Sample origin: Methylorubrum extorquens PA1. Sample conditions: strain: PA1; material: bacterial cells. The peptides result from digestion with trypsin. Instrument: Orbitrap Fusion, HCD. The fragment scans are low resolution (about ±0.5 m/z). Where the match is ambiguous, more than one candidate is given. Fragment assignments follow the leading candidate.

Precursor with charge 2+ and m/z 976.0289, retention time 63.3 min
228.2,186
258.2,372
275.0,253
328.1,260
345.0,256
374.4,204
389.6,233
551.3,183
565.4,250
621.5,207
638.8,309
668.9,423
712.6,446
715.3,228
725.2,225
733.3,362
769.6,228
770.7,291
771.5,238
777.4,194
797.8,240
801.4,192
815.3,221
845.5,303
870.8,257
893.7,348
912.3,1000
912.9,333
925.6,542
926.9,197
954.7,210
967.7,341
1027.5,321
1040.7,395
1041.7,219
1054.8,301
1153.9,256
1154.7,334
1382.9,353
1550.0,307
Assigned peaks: y3 +VQK at 374.4, y6 +PQL at 712.6, y7 +G at 769.6, y9 +GV at 925.6, y10 +N(deam) at 1040.7, y11 +L at 1153.9, y13 +TK at 1382.9, y17++ at 912.3, b14++ at 668.9, y2-NH3 at 258.2, b6-H2O at 551.3, y10 isotope at 1041.7
Rank 1: GAPDDLTKLN(deam)GVGPQLVQK
Est. probability: 0.98
Precursor mass error: +0.5 ppm
Share of listed intensity explained: 38%
Protein: Small ribosomal subunit protein uS2 (rpsB, A9W4G3)
Residues: 286-304
Protein's organism: Methylorubrum extorquens
Order not shown by the fragments: G1-A2, P3-L6, T7-K8, G11-V12, Q15-L16, V17-K19